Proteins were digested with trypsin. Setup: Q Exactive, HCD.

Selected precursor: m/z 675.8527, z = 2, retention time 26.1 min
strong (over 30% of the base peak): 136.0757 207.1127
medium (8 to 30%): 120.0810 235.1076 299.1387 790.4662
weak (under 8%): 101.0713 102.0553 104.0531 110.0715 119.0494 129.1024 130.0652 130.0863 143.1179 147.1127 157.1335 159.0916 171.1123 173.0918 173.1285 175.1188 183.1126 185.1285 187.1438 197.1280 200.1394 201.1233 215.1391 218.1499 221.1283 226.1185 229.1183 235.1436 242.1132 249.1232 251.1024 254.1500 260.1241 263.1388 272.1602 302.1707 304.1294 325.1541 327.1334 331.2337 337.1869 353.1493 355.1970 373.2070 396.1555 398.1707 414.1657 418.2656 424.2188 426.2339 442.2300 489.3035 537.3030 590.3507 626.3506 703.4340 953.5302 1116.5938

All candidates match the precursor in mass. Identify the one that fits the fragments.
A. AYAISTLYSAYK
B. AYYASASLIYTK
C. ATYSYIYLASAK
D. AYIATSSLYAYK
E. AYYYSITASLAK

E.

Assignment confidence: 99%
Assignments: [(129.1024, "y1-H2O"), (130.0863, "y1-NH3"), (136.0757, "immonium Y"), (147.1127, "y1"), (157.1335, "internal LA-CO"), (173.0918, "internal TA"), (185.1285, "internal LA"), (187.1438, "internal IT-CO"), (197.1280, "internal IT-H2O"), (200.1394, "y2-H2O"), (201.1233, "y2-NH3"), (207.1127, "a2"), (215.1391, "internal IT"), (218.1499, "y2"), (235.1076, "b2"), (242.1132, "internal TAS-H2O"), (251.1024, "internal YS"), (254.1500, "internal ASL-H2O"), (260.1241, "internal TAS"), (272.1602, "internal ASL"), (299.1387, "internal YY-CO"), (302.1707, "internal SIT"), (327.1334, "internal YY"), (331.2337, "y3"), (373.2070, "internal SITA"), (396.1555, "internal YYS-H2O"), (398.1707, "b3"), (414.1657, "internal YYS"), (418.2656, "y4"), (489.3035, "y5"), (590.3507, "y6"), (703.4340, "y7"), (790.4662, "y8"), (953.5302, "y9"), (1116.5938, "y10")]